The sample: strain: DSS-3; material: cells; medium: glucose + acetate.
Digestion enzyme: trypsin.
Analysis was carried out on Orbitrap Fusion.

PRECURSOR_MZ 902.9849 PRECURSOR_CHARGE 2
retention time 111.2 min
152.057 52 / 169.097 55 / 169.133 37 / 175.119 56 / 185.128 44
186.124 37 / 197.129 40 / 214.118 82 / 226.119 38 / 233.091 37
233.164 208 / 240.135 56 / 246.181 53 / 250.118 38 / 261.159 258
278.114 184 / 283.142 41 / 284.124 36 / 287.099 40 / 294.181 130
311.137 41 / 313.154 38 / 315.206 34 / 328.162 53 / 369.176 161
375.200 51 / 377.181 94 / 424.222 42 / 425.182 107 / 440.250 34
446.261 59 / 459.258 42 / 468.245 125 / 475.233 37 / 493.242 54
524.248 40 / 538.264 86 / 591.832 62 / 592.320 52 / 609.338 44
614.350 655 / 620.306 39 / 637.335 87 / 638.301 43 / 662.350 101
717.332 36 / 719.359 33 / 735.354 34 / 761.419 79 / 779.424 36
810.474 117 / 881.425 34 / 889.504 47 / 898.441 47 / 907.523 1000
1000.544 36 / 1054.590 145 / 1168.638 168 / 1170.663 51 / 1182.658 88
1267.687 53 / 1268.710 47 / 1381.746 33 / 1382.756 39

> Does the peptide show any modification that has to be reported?
Modifications to report: none.

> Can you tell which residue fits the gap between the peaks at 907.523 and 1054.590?
Measured gap 147.067 versus residue mass 147.068: a match to phenylalanine (F).

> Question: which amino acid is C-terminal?
Lysine, i.e. K.

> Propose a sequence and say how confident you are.
  LFYNVNFPPVPAAEVK, 99%

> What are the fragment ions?
169.097 is int(PA), 169.133 is int(PV-CO), 186.124 is int(NV-CO), 197.129 is int(PV), 214.118 is int(NV), 233.164 is a2+, 240.135 is int(PAA), 246.181 is y2+, 250.118 is int(YN-CO), 261.159 is b2+, 278.114 is int(YN), 283.142 is int(FY-CO), 294.181 is int(PPV), 311.137 is int(FY), 328.162 is int(NVN), 369.176 is int(PAAE), 377.181 is int(YNV), 424.222 is b3+, 425.182 is int(FYN), 446.261 is y4+, 468.245 is int(PAAEV), 475.233 is int(NVNF), 524.248 is int(FYNV), 538.264 is b4+, 609.338 is a5+, 614.350 is y6+, 620.306 is b5-NH3+, 637.335 is b5+, 810.474 is y8+, 881.425 is b7-NH3+, 889.504 is y9-H2O+, 898.441 is b7+, 907.523 is y9+, 1054.590 is y10+, 1168.638 is y11+, 1381.746 is y13+, 1382.756 is y13+ 13C

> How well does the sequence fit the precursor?
Expected m/z 902.9853; deviation -0.4 ppm.